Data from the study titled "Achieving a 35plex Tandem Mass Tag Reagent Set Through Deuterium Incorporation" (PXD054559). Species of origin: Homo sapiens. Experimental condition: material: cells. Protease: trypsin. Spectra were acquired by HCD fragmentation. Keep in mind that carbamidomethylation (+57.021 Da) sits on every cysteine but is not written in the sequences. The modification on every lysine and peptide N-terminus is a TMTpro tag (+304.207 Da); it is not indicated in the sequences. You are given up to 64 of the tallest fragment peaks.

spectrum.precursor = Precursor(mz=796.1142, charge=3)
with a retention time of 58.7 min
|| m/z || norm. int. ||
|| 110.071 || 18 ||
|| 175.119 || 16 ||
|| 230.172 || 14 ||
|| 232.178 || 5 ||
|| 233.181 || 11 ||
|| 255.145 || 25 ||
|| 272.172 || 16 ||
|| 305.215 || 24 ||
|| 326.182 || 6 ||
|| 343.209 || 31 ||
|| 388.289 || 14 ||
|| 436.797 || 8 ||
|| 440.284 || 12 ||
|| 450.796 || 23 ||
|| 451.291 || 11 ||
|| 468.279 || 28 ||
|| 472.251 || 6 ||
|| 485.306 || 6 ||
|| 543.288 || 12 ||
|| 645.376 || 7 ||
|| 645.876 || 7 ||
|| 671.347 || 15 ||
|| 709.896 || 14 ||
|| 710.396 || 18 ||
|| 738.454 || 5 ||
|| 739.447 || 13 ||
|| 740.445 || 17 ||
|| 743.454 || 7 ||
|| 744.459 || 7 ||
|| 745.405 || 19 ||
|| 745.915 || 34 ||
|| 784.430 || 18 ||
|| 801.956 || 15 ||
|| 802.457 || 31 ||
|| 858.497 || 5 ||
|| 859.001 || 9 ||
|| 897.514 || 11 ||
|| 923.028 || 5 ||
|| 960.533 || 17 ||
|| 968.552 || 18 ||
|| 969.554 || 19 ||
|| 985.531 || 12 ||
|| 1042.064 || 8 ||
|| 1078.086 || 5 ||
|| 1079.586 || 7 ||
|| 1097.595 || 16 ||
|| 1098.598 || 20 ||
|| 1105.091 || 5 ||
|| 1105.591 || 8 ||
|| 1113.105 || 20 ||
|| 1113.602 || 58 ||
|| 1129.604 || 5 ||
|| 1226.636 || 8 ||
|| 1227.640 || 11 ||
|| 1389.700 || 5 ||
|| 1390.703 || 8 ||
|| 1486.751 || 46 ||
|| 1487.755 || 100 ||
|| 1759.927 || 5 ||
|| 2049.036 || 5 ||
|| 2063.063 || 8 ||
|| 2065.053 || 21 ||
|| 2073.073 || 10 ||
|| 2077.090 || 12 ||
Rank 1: YKPYEEALLQAEAPR
Confidence: 99%
Other contenders: none
Calculated mass: 2385.3189 Da; Mass error: +0.8 ppm; Backbone bonds with an ion: 14 of 14; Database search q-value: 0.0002; Source protein: Spliceosome associated factor 3, U4/U6 recycling protein (SART3, Q15020); Protein positions: 295-309; Measured neutral mass: 2385.321 Da; Residues the ladder does not order: none
Peak assignments: y1 at 175.119, y2-NH3 at 255.145, y2 at 272.172, tag ion at 305.215, y3-NH3 at 326.182, y3 at 343.209, a1 at 440.284, b2^2 at 450.796, b1 at 468.279, y4 at 472.251, y5 at 543.288, b5^2 at 645.376, b5^2+i at 645.876, y6 at 671.347, b6^2 at 709.896, b6^2+i at 710.396, b7^2 at 745.405, y7 at 784.430, b8^2 at 801.956, b9^2 at 858.497, b9^2+i at 859.001, y8 at 897.514, y9 at 968.552, y9+i at 969.554, y10-H2O at 1079.586, y10 at 1097.595, y10+i at 1098.598, y11 at 1226.636, y11+i at 1227.640, y12 at 1389.700, y12+i at 1390.703, y13 at 1486.751